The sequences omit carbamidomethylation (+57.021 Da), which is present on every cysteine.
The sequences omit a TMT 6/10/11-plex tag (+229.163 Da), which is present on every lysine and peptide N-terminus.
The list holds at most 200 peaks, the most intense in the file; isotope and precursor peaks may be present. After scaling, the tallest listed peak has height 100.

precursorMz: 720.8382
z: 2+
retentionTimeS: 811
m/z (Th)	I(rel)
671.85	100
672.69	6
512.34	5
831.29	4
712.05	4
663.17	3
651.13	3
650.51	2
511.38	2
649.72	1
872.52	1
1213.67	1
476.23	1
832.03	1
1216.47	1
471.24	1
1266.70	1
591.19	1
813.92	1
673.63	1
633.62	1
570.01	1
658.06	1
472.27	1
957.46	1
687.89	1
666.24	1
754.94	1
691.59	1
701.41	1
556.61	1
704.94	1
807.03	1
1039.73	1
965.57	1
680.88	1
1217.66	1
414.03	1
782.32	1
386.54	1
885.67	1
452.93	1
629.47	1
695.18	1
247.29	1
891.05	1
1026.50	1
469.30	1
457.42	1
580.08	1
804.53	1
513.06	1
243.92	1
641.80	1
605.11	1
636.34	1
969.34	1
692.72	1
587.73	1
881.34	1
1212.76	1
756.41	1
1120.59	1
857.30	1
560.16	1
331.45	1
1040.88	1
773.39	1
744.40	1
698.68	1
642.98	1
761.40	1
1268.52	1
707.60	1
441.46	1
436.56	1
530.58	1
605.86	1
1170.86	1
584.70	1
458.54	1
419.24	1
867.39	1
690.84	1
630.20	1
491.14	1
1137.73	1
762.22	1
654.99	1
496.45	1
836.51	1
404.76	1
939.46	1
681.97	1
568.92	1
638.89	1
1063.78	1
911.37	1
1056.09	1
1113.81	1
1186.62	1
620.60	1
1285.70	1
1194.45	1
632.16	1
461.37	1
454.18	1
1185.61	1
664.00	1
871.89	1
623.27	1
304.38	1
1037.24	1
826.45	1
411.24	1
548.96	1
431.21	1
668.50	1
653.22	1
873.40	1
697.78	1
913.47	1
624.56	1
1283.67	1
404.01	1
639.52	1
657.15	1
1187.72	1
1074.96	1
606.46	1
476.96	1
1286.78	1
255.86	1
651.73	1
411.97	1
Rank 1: RGS(ph)PEEATER
ID confidence: possible
Precursor neutral mass: 1439.662 Da
Labelled peaks:
b3-H3PO4: 512.34
prec-H3PO4(2+): 671.85
prec-H2O(2+): 712.05
y7: 831.29

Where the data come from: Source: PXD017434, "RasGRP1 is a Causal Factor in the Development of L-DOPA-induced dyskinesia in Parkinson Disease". The sample under study is from Mus musculus. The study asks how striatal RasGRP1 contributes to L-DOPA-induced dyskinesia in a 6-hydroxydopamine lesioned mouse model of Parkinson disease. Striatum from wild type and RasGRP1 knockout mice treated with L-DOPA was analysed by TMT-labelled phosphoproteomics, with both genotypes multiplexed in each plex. Sample conditions: material: striatum; treatment: L-DOPA; extract: phosphopeptide enrichment (Fe-NTA). Digestion protease: trypsin. Acquired on Orbitrap Fusion with CID. Fragments were measured at unit resolution, so match them within 0.5 m/z.